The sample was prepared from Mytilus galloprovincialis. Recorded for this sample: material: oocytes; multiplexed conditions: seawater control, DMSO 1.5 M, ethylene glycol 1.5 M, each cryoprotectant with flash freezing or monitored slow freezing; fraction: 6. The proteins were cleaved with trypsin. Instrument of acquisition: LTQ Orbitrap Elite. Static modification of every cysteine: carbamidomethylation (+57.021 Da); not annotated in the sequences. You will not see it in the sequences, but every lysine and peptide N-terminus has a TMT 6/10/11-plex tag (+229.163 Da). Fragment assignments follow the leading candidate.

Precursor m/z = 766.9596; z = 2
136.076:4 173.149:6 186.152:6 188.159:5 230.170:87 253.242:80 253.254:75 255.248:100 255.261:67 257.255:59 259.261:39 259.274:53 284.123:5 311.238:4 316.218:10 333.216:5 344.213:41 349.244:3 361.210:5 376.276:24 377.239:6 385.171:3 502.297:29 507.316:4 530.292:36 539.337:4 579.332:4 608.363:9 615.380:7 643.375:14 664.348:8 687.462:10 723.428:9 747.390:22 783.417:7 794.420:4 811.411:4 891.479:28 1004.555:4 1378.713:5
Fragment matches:
* 230.170 = cleaved tag
* 376.276 = y1
* 747.390 = b5
* 687.462 = y4
* 361.210 = b1
* 333.216 = a1
First choice: MLTGDVPLTK
Confidence: strong, 90%
PTMs: only the fixed ones
Calculated mass: 1531.9049 Da
Mass error: -0.2 ppm
Bonds covered: 4 of 9
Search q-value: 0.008
Source protein: ATP-binding cassette, subfamily A (ABC1), member 3 (MGAL_10B056022, A0A8B6BL19)
Organism: Mytilus galloprovincialis
Neutral mass: 1531.905 Da